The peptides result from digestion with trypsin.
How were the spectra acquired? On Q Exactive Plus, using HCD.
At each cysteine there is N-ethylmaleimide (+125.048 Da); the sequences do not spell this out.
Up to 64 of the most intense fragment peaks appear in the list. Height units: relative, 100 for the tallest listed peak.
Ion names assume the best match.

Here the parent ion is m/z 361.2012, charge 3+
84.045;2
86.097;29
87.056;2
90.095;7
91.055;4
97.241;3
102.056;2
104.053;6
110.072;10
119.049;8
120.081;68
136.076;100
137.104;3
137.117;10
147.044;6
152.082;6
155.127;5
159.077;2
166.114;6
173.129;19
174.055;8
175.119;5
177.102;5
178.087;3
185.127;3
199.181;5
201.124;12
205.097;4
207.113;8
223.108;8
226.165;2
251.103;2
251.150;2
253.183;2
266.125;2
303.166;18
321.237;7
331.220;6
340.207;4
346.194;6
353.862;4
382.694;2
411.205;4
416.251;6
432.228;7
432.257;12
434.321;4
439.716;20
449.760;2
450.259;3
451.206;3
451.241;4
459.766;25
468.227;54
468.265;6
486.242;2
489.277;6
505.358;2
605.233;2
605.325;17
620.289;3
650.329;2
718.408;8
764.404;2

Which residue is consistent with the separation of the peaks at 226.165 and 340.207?
The spacing comes out at 114.042. That corresponds to asparagine (N), residue mass 114.043.

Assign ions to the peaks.
155.127 y1 +K[Label:13C(6)15N(2)]
226.165 y2 +A
340.207 y3 +N
468.265 y4 +Q
605.325 y5 +H
303.166 y5^2
718.408 y6 +I
416.251 y7^2 +L
459.766 y8^2 +S
251.103 b2 +YS
137.117 y1-H2O
450.259 y4-H2O
451.241 y4-NH3
223.108 a2
451.206 internal-HQNA
84.045 Imm-Q-NH3
86.097 Imm-L/I
87.056 Imm-N
110.072 Imm-H
136.076 Imm-Y

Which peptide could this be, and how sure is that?
YSLIHQNAK[Label:13C(6)15N(2)] - 99%

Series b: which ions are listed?
b2.

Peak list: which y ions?
y1, y2, y3, y4, y5, y6, y7 and y8.

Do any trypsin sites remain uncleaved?
It has none.